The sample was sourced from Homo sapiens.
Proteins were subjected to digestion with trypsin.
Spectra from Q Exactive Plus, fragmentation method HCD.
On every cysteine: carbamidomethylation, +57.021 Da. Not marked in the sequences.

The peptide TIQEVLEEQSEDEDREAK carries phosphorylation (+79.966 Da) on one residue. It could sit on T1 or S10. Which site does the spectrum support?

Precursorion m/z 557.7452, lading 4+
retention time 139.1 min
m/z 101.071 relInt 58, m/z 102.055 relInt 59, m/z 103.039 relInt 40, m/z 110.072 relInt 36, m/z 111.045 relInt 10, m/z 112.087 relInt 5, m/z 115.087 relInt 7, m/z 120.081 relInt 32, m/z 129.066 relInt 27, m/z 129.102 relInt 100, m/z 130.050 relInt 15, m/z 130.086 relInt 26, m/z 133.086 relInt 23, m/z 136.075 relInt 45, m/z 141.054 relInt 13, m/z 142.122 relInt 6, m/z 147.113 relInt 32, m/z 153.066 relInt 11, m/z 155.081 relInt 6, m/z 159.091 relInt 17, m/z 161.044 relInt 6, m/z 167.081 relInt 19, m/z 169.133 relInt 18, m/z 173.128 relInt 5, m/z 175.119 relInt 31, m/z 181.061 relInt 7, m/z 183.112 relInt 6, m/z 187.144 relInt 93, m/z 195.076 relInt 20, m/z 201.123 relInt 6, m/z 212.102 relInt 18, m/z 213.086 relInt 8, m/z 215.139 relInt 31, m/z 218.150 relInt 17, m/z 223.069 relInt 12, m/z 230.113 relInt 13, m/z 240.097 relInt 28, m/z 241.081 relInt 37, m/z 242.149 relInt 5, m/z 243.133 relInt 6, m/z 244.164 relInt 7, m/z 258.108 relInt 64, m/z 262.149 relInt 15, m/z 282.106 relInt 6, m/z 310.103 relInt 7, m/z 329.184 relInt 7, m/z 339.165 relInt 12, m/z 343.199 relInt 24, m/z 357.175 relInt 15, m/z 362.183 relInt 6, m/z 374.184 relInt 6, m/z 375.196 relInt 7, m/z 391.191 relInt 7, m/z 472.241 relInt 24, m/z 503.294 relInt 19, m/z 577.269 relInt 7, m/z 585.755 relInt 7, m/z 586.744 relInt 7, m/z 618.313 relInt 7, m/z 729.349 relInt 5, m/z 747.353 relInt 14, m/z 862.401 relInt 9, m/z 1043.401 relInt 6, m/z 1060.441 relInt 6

b2 at 215.139, b3 at 343.199 and b4 at 472.241 will fit S10 but will not fit T1. Result: site S10, TIQEVLEEQS(ph)EDEDREAK.

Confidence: near certain, 99%
Peak labels: imm(Q) = 101.071 | imm(E) = 102.055 | imm(R-NH3) = 112.087 | y1-H2O = 129.102 | y1-NH3 = 130.086 | y1 = 147.113 | a2 = 187.144 | y2-NH3 = 201.123 | b2 = 215.139 | y2 = 218.150 | y3-H2O = 329.184 | int. QEV-H2O = 339.165 | b3 = 343.199 | int. QEV = 357.175 | y6^2 = 374.184 | b4 = 472.241 | y4 = 503.294 | y5 = 618.313 | y6-H2O = 729.349 | y6 = 747.353 | y7 = 862.401 | y9-H3PO4 = 1060.441